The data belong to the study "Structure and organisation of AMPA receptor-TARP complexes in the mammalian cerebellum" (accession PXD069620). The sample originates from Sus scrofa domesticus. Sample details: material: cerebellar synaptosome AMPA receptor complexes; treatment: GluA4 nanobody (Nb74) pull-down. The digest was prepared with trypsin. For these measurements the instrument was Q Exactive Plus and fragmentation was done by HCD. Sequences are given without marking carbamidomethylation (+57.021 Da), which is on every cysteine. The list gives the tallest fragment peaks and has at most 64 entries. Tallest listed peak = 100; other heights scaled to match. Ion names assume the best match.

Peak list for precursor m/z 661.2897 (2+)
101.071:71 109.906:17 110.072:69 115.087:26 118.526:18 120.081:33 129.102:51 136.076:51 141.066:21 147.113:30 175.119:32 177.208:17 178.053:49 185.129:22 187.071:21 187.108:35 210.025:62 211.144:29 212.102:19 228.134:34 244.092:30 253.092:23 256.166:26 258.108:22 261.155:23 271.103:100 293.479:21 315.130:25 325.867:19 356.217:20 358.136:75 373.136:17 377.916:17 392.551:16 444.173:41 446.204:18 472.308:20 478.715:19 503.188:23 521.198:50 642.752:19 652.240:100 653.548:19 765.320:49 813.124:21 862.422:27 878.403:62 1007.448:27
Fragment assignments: 271.103 [y2 +HD] | 358.136 [y3 +S] | 521.198 [y4 +Y] | 652.240 [y5 +M] | 765.320 [y6 +L] | 878.403 [y7 +L] | 1007.448 [y8 +E] | 187.071 [b2 +AD] | 315.130 [b3 +Q] | 444.173 [b4 +E] | 253.092 [y2-H2O] | 503.188 [y4-H2O] | 244.092 [int DQ] | 258.108 [int QE] | 356.217 [int ELL] | 373.136 [int DQE] | 101.071 [immonium Q] | 110.072 [immonium H] | 136.076 [immonium Y]
Suggested sequence: ADQELLMYSHD (confidence 99%)
Mods: none
Monoisotopic mass: 1320.5656 Da
Cleavages seen: 8 of 10
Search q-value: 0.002
Termini: one end was not made by the enzyme
Stretches of unproven order: A1-D2, H10-D11